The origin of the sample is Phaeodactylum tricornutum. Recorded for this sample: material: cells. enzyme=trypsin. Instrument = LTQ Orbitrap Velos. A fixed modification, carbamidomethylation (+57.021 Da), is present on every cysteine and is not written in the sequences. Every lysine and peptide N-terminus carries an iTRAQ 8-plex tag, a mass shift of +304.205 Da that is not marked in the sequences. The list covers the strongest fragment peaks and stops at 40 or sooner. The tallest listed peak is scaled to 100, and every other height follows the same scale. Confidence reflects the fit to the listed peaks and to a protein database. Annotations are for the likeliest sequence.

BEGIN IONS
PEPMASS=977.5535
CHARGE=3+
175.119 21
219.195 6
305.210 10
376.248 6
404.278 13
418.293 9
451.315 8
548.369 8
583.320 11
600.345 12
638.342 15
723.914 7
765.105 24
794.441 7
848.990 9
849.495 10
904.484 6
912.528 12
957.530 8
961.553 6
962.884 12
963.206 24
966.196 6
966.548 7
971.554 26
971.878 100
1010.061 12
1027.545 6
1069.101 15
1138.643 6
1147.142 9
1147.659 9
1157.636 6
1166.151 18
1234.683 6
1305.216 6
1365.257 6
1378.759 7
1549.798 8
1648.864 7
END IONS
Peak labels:
y1 175.12
y6 600.35
y9 912.53
y10 1027.55
y16 2+ 848.99
y20 2+ 1069.10
y21 2+ 1147.14
y21 3+ 765.11
b1 376.25
b3 638.34
b4 794.44
b8 1234.68
b10 2+ 723.91
b15 2+ 1010.06
b18 2+ 1166.15
b23 2+ 1378.76
y6-NH3 583.32
y21-NH3 2+ 1138.64
b18-NH3 2+ 1157.64
precursor-H2O 3+ 971.55
precursor-NH3 3+ 971.88
cleaved tag 305.21
y16 2+ iso1 849.50
Ranked matches:
1. AFDRPITELVTLSRDNVVPSLGAR	90%
Modified residues: only the fixed ones
Calculated monoisotopic mass: 2929.6292 Da
Error: +3.2 ppm
Explained intensity: 70%
Bond coverage: 9 of 23
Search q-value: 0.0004
From protein: Uncharacterized protein (PHATRDRAFT_44488, B7FUA4)
Taxon: Phaeodactylum tricornutum
Order taken from the database: F2-D3, P5-E8, L9-V10, T11-R14, N16-V18, P19-A23